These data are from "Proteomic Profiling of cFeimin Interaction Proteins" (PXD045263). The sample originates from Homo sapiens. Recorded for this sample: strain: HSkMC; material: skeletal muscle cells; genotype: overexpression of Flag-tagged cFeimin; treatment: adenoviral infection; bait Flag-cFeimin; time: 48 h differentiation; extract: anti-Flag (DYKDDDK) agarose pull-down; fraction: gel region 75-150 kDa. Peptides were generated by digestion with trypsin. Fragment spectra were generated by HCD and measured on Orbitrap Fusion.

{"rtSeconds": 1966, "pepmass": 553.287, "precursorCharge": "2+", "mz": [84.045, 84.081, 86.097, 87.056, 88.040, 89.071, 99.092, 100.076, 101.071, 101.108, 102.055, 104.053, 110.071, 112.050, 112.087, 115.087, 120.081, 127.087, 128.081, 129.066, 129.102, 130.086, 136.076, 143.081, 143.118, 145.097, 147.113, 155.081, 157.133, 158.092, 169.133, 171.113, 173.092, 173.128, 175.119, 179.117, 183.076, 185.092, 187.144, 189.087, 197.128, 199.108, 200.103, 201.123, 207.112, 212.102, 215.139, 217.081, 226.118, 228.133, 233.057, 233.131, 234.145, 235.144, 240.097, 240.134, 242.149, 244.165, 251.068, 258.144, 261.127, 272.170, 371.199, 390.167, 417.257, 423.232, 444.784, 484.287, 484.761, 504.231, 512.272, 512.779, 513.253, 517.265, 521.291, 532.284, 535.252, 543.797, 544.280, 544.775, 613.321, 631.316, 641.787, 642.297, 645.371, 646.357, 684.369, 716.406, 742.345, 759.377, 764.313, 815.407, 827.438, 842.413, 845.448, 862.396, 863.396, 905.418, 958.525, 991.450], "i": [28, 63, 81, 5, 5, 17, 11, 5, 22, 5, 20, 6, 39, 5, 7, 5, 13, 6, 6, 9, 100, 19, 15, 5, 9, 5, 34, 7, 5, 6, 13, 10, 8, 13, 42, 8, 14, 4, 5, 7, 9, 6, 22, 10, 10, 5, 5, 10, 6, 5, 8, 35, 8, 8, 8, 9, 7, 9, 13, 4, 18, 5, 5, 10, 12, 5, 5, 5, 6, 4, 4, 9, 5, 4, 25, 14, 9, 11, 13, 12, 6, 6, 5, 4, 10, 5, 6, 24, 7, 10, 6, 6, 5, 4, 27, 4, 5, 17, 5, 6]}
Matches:
  M(ox)LEAIDKNR, 0.99
Elemental formula: C45H80N14O16S; Bond coverage: 7 of 8; From protein: Multiple PDZ domain protein (MPDZ, O75970); Species: Homo sapiens; Residues whose order the peaks leave open: K7-N8
Identified fragments: 84.045 = immonium E-H2O, 84.081 = immonium K-NH3, 86.097 = immonium L/I, 87.056 = immonium N, 88.040 = immonium D, 101.108 = immonium K, 102.055 = immonium E, 104.053 = immonium M, 112.087 = immonium R-NH3, 158.092 = y(1)-NH3, 175.119 = y(1), 197.128 = b(2)-CH4SO, 233.131 = a(2), 261.127 = b(2), 390.167 = b(3), 417.257 = y(3), 423.232 = y(7)^2, 521.291 = parent-CH4SO^2, 532.284 = y(4), 544.280 = parent-H2O^2, 544.775 = parent-NH3^2, 645.371 = y(5), 716.406 = y(6), 827.438 = y(7)-H2O, 845.448 = y(7), 958.525 = y(8)